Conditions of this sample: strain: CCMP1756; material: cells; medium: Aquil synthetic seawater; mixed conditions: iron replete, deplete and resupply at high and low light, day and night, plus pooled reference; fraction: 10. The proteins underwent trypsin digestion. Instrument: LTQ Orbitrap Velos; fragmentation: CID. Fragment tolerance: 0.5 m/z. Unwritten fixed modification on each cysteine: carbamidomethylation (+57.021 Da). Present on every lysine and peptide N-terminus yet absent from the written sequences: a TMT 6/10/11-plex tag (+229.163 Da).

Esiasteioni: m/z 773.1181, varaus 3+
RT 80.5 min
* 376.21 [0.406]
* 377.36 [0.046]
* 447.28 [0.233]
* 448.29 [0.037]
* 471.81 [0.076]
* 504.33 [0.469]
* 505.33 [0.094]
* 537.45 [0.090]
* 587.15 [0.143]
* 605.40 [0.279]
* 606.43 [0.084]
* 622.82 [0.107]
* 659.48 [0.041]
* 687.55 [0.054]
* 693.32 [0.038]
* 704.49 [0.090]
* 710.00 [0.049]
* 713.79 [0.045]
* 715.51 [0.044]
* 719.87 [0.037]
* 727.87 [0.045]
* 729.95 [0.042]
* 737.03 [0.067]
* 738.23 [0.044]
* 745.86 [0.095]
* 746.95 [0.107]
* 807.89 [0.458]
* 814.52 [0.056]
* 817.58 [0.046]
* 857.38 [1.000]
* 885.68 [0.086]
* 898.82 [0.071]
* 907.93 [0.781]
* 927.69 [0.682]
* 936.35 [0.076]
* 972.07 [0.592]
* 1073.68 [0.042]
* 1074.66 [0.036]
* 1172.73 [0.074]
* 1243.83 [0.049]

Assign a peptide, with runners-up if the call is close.
* VAMIAVAGMVAQELVTGAK: 0.99

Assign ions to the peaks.
376.21 (y1); 377.36 (y1 isotope); 447.28 (y2); 448.29 (y2 isotope); 471.81 (b8++); 504.33 (y3); 505.33 (y3 isotope); 537.45 (b9++); 587.15 (b10++); 605.40 (y4); 606.43 (y4 isotope); 622.82 (y10++ or b11++); 704.49 (y5); 715.51 (b5); 807.89 (b14++); 814.52 (b6); 817.58 (y6); 857.38 (b15++); 885.68 (b7 or y16-NH3++); 907.93 (b16++); 1073.68 (b9); 1172.73 (b10); 1243.83 (b11)

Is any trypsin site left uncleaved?
Missed cleavages: none.

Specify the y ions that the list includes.
y1, y2, y3, y4, y5 and y6.

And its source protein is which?
Plastid light harvesting protein (PECAL_2P03570, A0A8J2WT76), residues 235 to 253.

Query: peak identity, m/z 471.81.
What appears at m/z 471.81 is b8++, namely the first 8 residues (VAMIAVAG), charge 2+.